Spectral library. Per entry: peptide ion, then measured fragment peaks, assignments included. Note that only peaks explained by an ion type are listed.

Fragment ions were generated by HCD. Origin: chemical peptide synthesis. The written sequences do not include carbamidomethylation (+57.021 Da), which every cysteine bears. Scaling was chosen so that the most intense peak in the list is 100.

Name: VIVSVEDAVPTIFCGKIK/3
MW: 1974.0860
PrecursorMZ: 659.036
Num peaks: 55
129.102 4 y1-H2O
147.113 2 y1
159.112 5 VS-CO internal
169.097 3 VS-H2O internal
171.113 1 AV internal
185.165 72 a2
187.107 7 VS internal
199.107 1 PT internal
213.159 55 b2
229.118 2 VE internal
245.077 1 ED internal
260.197 2 y2
268.165 6 AVP internal
286.138 2 DAV internal
286.176 1 VSV internal
298.104 1 EDA-H2O internal
300.192 1 IVS internal
312.227 7 b3
316.114 8 EDA internal
316.152 2 SVE internal
344.145 2 VED internal
381.250 6 b4-H2O
399.263 3 b4
431.177 3 SVED internal
445.311 3 y4
480.318 2 b5-H2O
532.301 25 y9(2+)
581.837 2 y10(2+)
582.333 2 y10(2+) 13C
605.342 4 y5
617.358 2 y11(2+)
617.854 2 y11(2+) 13C
674.861 4 y12(2+)
730.392 2 y13-H2O(2+)
730.884 2 y13-NH3(2+)
739.390 11 y13(2+)
742.401 2 b7
752.412 11 y6
788.921 9 y14(2+)
795.425 1 b8-H2O
813.438 2 b8
823.436 2 y15-H2O(2+)
823.927 2 y15-NH3(2+)
832.440 24 y15(2+)
865.493 4 y7
872.968 2 y16-H2O(2+)
881.973 38 y16(2+)
938.512 2 y17(2+)
966.539 4 y8
1045.583 4 y9-H2O
1063.596 100 y9
1162.670 7 y10
1233.701 3 y11
1348.736 5 y12
1477.771 3 y13
Probability correct: 99%

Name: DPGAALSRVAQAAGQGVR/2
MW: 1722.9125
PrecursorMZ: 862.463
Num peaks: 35
101.070 1 immonium Q
129.102 14 GV-CO internal
143.117 1 VA-CO internal
155.081 3 PG internal
157.097 1 GV internal
158.091 3 y1-NH3
171.114 1 VA internal
175.119 12 y1
185.091 2 a2
186.087 1 GQ internal
201.123 2 LS internal
213.086 2 b2
226.118 6 PGA internal
252.094 1 b3-H2O
270.106 4 b3
297.156 5 PGAA internal
314.180 2 y3-NH3
384.189 1 a5
412.180 2 b5
516.291 2 y5
525.277 2 b6
658.365 2 y7
727.908 1 y15(2+)
756.419 2 y16(2+)
786.424 2 y8
795.941 5 y17-H2O(2+)
796.441 9 y17-NH3(2+)
804.949 100 y17(2+)
853.460 3 precursor-H2O(2+)
857.459 5 y9
956.530 6 y10
1095.592 2 y11-NH3
1182.633 6 y12-NH3
1295.711 3 y13-NH3
1366.772 2 y14-NH3
Probability correct: 99%

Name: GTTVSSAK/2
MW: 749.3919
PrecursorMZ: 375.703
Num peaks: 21
129.102 10 y1-H2O
130.087 4 y1-NH3
131.082 25 a2
141.066 4 b2-H2O
147.113 11 y1
159.077 29 b2
201.123 8 y2-NH3
218.150 3 y2
242.114 16 b3-H2O
260.123 2 b3
287.663 43 y6-H2O(2+)
296.669 17 y6(2+)
305.182 5 y3
338.187 2 y7-H2O(2+)
341.182 5 b4-H2O
347.189 3 y7(2+)
366.698 54 precursor-H2O(2+)
392.214 54 y4
491.287 36 y5
574.318 4 y6-H2O
592.330 100 y6
Probability correct: 99%